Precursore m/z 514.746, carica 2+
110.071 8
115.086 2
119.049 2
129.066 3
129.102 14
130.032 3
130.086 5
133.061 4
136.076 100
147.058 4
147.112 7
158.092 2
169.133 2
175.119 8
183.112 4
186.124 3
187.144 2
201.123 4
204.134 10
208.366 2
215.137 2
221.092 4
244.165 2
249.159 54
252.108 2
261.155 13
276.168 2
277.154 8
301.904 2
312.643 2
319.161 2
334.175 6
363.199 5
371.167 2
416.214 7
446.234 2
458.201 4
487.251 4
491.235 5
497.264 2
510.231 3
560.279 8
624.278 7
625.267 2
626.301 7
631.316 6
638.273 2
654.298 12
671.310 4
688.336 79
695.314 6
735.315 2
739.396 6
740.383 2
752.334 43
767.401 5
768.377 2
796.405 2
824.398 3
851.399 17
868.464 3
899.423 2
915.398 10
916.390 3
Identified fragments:
136.08,Imm-Y
688.34,y7-CH4SO+
249.16,a2+
752.33,y7+
851.40,y8-CH4SO+
915.40,y8+
560.28,y5-CH4SO+
277.15,b2+
175.12,y1+
624.28,y5+
695.31,y6+
334.18,b3+
631.32,y6-CH4SO+
363.20,y3+
458.20,y8++
221.09,YG internal
129.07,GA internal
510.23,y4+
158.09,y1-NH3+
276.17,y2+
446.23,y4-CH4SO+
735.32,b7-H2O+
312.64,y5++
Possible sequences:
1. LYGANM[Oxidation]STR (0.99)
Monoisotopic mass: 1027.4757 Da
Intensity explained: 69%
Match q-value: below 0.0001
Neutral mass: 1027.477 Da
Residues the ladder does not order: none

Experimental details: Proteins were subjected to digestion with trypsin. Fragment spectra were generated by HCD and measured on Q Exactive.